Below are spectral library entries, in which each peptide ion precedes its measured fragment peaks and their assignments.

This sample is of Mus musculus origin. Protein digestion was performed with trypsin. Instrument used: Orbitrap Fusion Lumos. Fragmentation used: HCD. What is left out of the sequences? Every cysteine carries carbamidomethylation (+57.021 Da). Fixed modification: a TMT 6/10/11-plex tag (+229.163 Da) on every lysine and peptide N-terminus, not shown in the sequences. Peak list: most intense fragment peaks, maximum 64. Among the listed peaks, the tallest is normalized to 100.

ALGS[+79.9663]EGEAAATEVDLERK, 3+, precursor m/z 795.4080
110.07 (9.06)
120.08 (6.68)
136.08 (10.75)
169.10 (5.94)
173.15 (6.54)
175.12 (16.28)
178.23 (47.41)
183.15 (9.21)
188.16 (9.01)
230.17 (93.99) [intact tag]
231.10 (8.73)
248.18 (24.05)
266.69 (9.01) [y(2)++]
273.21 (14.12) [a(1)+]
294.18 (5.88)
301.21 (22.67) [b(1)+]
341.14 (5.84)
376.28 (23.16) [y(1)+]
387.76 (9.66) [y(4)++]
388.26 (10.47)
414.29 (7.85) [b(2)+]
428.22 (7.68)
460.29 (5.39)
471.31 (8.92) [b(3)+]
479.83 (6.70)
489.36 (6.15)
495.31 (6.11)
584.34 (6.18)
636.36 (8.68) [y(9)-H2O++]
669.38 (6.24) [b(5)-H3PO4+]
681.39 (5.91)
705.38 (6.14)
722.39 (5.38)
723.39 (16.27)
726.40 (6.34) [b(6)-H3PO4+]
730.45 (12.30)
742.46 (5.52)
757.08 (8.51)
757.48 (7.50) [y(4)-NH3+]
763.09 (100.00)
768.75 (15.37)
769.09 (42.16)
774.51 (6.16) [y(4)+]
809.44 (5.37) [y(13)++]
827.40 (7.47)
865.46 (5.88)
872.50 (8.74) [y(5)-NH3+]
874.45 (6.43)
926.48 (6.71) [b(8)-H3PO4+]
936.98 (5.58) [y(16)-H3PO4++]
937.49 (16.28)
941.46 (5.91)
980.47 (5.83)
994.02 (7.97)
997.52 (7.04) [b(9)-H3PO4+]
1056.56 (5.62)
1058.05 (6.68)
1065.56 (6.74)
1066.06 (21.28)
1074.57 (6.33)
1165.58 (9.97)
1172.87 (5.62)
1218.69 (7.46) [y(8)+]
1824.52 (5.48)
Probability: 99%

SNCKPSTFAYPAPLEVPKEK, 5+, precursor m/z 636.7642
110.07 (14.44)
120.08 (13.00) [F immonium]
136.08 (28.54) [Y immonium]
178.22 (84.57)
178.23 (10.11)
183.15 (13.16) [internal-PL-CO]
211.14 (13.21) [internal-PL]
230.17 (91.21) [intact tag]
245.08 (13.77)
248.18 (30.79)
313.24 (7.04)
340.19 (14.33) [internal-PLE]
376.28 (39.92) [y(1)+]
386.26 (13.88)
433.30 (22.56)
465.33 (20.91)
474.27 (7.66)
474.77 (16.58) [b(4)++]
479.82 (12.38)
480.32 (55.42) [y(4)++]
499.84 (7.40)
505.32 (11.38) [y(2)+]
520.33 (29.05)
529.85 (18.48) [y(5)++]
534.35 (7.23)
543.36 (13.22)
546.29 (7.15)
549.96 (29.30)
550.82 (7.33)
559.30 (24.79)
566.81 (8.33) [b(6)++]
572.36 (10.50)
587.99 (7.48)
591.28 (8.04) [b(3)+]
594.37 (17.30) [y(6)++]
596.99 (20.31)
604.38 (7.07)
608.33 (10.40) [b(7)-H2O++]
617.34 (18.76) [b(7)++]
630.01 (14.12)
644.37 (6.99)
647.33 (7.21)
647.92 (8.61)
650.92 (16.64) [y(7)++]
653.69 (18.63)
656.92 (7.71)
660.39 (16.60)
676.87 (26.29)
690.87 (56.20) [b(8)++]
698.94 (7.36)
699.44 (64.99) [y(8)++]
712.39 (19.15)
724.38 (10.05)
725.89 (12.23)
726.39 (100.00) [b(9)++]
770.41 (9.05)
776.38 (7.37)
783.49 (11.65) [y(10)++]
793.92 (15.16)
807.92 (44.07) [b(10)++]
811.42 (7.86)
891.40 (34.35)
959.63 (26.39) [y(4)+]
1004.49 (7.04)
Probability: 99%